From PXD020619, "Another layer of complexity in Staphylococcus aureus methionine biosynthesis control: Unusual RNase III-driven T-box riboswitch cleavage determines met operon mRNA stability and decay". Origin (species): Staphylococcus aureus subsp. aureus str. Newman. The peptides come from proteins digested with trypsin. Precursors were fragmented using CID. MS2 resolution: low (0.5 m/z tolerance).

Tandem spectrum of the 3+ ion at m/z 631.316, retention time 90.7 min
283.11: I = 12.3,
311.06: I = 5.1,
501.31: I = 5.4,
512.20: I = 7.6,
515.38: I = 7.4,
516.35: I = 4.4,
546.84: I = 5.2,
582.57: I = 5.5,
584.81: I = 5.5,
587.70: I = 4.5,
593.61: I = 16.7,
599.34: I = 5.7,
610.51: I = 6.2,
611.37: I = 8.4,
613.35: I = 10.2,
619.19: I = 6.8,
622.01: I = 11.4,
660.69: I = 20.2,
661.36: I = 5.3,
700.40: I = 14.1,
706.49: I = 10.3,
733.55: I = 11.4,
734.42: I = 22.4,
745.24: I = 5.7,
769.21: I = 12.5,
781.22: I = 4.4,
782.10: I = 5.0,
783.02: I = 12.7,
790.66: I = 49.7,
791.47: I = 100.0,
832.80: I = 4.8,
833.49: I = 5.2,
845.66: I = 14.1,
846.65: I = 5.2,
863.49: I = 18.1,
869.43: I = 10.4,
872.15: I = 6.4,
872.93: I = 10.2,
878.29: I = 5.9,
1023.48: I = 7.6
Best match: IK[Label:13C(6)15N(2)]DDILYC[Carbamidomethyl]YTEDSIK[Label:13C(6)15N(2)]
Confidence in the match: 0.99
Modified residues: a heavy SILAC label on K2, carbamidomethylation on C8 and a heavy SILAC label on K15
Elemental formula: C71[13C]12H130N14[15N]4O29S
Cleavages seen: 6 of 14
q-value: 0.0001
Order not fixed by the main ion series: I1-L6, E11-D12, S13-K15
Matched peaks: y(5) 599.34, y(6) 700.40, y(7) 863.49, y(8) 1023.48, y(8)++ 512.20, b(6) 706.49, b(8)++ 515.38, b(12)++ 769.21, y(9)-H2O++ 584.81, b(14)++ or b(7) 869.43